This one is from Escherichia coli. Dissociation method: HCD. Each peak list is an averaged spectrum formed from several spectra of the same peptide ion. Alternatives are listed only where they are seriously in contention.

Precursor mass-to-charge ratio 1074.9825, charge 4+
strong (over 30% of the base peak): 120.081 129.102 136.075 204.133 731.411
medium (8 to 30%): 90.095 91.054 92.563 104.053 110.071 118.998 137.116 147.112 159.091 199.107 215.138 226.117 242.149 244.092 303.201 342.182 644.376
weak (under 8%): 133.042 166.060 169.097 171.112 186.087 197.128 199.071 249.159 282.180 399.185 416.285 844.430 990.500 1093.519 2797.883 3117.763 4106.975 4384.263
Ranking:
1) VSIDTSSLQYENDDLMRPDFN[Deamidated]NDDYAIACC[Carbamidomethyl]VSPMIVGK, unlikely, 20%
2) VSIDTSSLQYENDDLMRPDFNN[Deamidated]DDYAIACC[Carbamidomethyl]VSPMIVGK, unlikely, 20%
3) VSIDTSSLQYEN[Deamidated]DDLMRPDFNNDDYAIACC[Carbamidomethyl]VSPMIVGK, unlikely, 20%
The peaks do not settle the modification site.
What each peak is (best match): 104.053 = Imm-M, 120.081 = Imm-F, 129.102 = y1-H2O, 133.042 = Imm-C(cam), 136.075 = Imm-Y, 147.112 = y1, 169.097 = b2-H2O, 204.133 = y2, 242.149 = int(LQ), 244.092 = int(EN), 282.180 = b3-H2O, 303.201 = y3, 342.182 = int(PMI), 416.285 = y4, 644.376 = y6, 731.411 = y7, 990.500 = y9, 1093.519 = y10